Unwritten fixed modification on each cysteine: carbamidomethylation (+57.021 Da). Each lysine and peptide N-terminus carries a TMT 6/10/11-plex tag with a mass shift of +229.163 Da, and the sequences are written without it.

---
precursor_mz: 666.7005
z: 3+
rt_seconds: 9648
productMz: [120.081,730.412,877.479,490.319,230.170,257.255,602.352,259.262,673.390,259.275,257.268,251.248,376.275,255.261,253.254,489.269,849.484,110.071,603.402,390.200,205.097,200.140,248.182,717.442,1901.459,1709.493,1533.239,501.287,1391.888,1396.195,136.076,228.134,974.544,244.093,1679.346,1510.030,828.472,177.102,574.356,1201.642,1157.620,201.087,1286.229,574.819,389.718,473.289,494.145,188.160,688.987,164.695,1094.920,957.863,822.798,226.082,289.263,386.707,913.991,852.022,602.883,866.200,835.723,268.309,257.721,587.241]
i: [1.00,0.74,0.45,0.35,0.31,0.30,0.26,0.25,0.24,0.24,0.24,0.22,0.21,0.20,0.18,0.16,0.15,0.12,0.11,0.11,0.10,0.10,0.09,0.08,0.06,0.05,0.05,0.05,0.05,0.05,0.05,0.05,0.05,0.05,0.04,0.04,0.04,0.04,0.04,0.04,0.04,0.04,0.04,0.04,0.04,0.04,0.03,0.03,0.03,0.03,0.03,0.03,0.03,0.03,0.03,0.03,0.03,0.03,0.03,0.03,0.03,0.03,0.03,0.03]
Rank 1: CVLAGFFGAENLNK, 99%
Molecular formula: C85[13C]8H146N20[15N]2O24S
Monoisotopic mass: 1997.0810 Da
Precursor mass error: -0.7 ppm
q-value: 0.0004
Protein match: Lysophosphatidic acid phosphatase type 6 (MGAL_10B025704, A0A8B6HA94)
Precursor neutral mass: 1997.080 Da
Fragment ions: 120.081 (imm. F), 730.412 (b5+), 877.479 (b6+), 490.319 (y2+), 230.170 (intact tag), 602.352 (b3+), 673.390 (b4+), 376.275 (y1+), 489.269 (b2+), 849.484 (a6+), 603.402 (y3+), 390.200 (b1+), 205.097 (int. GF), 200.140 (int. NL-CO), 717.442 (y4+), 228.134 (int. NL), 974.544 (y7+), 244.093 (int. EN), 828.472 (y5-H2O+), 177.102 (int. GF-CO), 574.356 (a3+), 201.087 (int. AE), 473.289 (y2-NH3+), 226.082 (int. EN-H2O)

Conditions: Sample origin: Mytilus galloprovincialis. The protease here was trypsin. The instrument was LTQ Orbitrap Elite.